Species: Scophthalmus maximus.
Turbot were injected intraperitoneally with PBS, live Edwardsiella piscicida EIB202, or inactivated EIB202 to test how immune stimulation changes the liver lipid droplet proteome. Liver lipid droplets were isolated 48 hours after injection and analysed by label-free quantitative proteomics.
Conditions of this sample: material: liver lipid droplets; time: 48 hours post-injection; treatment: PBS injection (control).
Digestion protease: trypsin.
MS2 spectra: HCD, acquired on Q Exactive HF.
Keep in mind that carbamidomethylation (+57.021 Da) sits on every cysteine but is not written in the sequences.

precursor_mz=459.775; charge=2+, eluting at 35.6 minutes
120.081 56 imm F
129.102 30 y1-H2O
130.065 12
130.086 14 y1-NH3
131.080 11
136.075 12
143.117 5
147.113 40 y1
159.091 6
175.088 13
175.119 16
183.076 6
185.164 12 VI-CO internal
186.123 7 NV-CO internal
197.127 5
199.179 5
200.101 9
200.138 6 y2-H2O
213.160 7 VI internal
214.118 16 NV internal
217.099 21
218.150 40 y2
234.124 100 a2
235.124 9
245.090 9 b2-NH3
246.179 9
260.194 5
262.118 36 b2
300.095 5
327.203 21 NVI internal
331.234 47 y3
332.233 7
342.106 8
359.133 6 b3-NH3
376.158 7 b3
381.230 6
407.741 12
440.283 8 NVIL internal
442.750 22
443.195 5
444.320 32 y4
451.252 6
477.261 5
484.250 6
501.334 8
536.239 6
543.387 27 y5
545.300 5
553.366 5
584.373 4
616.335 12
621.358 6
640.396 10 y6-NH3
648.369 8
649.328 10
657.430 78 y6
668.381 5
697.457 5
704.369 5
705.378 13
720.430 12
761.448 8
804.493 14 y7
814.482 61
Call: NFNVILAK - 99%
PTMs: none
Calculated mass: 917.5335 Da
Matched intensity: 61%
Order taken from the database: none